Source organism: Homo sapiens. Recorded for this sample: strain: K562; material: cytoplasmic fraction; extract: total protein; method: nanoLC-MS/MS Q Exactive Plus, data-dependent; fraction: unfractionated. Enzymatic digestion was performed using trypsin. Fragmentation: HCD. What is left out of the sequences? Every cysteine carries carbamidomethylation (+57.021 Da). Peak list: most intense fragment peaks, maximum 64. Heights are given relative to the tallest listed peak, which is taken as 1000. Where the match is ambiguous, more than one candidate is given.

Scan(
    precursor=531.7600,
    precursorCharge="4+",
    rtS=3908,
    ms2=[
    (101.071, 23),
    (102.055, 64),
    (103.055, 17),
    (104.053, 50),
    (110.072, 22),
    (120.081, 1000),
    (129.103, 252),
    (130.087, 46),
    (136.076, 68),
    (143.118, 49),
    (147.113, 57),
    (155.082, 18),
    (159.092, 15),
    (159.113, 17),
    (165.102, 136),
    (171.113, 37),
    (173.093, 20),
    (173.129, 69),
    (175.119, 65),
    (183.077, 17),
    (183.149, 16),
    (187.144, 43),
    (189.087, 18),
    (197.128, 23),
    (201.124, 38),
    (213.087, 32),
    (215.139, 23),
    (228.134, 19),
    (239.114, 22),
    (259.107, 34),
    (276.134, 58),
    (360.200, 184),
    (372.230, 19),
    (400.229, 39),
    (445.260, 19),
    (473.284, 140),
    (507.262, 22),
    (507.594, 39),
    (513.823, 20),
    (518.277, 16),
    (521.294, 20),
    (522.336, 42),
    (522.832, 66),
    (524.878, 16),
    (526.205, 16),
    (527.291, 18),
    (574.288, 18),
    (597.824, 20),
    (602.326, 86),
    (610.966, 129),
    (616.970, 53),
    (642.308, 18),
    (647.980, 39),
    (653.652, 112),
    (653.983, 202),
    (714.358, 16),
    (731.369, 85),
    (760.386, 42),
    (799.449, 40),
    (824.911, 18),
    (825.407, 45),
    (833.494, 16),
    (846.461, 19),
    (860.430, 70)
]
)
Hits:
#1 FQEAEERPKMFEELGQR | 0.99
From protein: Heat shock protein 105 kDa (HSPH1, Q92598)
Protein's organism: Homo sapiens
Measured neutral mass: 2123.011 Da
Stretches of unproven order: F1-Q2, E6-F11, G15-Q16
Peak identities:
mz,ion
101.071,imm. Q
102.055,imm. E
104.053,imm. M
120.081,imm. F
143.118,internal-LG-CO
171.113,internal-LG
175.119,y1
259.107,b2-NH3
276.134,b2
360.200,y3
473.284,y4
507.262,y12^3
507.594,y12^3 M+1
602.326,y5
616.970,y15^3
731.369,y6
760.386,y12^2
824.911,y13^2
860.430,y14^2